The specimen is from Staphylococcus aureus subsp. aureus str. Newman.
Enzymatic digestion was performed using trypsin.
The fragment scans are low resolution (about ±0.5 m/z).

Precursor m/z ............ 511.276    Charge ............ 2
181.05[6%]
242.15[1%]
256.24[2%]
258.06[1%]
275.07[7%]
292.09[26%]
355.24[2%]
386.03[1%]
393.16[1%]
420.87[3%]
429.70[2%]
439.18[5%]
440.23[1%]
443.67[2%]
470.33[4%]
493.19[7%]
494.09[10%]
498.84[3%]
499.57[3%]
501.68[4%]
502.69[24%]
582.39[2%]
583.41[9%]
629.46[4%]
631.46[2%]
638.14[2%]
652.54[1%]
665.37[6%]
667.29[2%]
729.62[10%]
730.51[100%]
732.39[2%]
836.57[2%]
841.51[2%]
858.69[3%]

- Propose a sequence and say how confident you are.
  YQFLDLSK(+8), probability 0.99

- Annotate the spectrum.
  730.51 → y6
292.09 → b2
583.41 → y5
275.07 → b2-NH3
439.18 → b3
470.33 → y4
420.87 → y7-H2O++
429.70 → y7++
841.51 → y7-NH3
355.24 → y3
440.23 → b3 M+1

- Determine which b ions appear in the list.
  b2 and b3.

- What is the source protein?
  Mannosyl-glycoprotein endo-beta-N-acetylglucosamidase (NWMN_1667, A0A0H3KH72), residues 101 to 108.

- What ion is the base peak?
  That peak, m/z 730.51, is y6: the last 6 residues (FLDLSK), charge 1+.

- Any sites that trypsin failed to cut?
  Zero missed sites.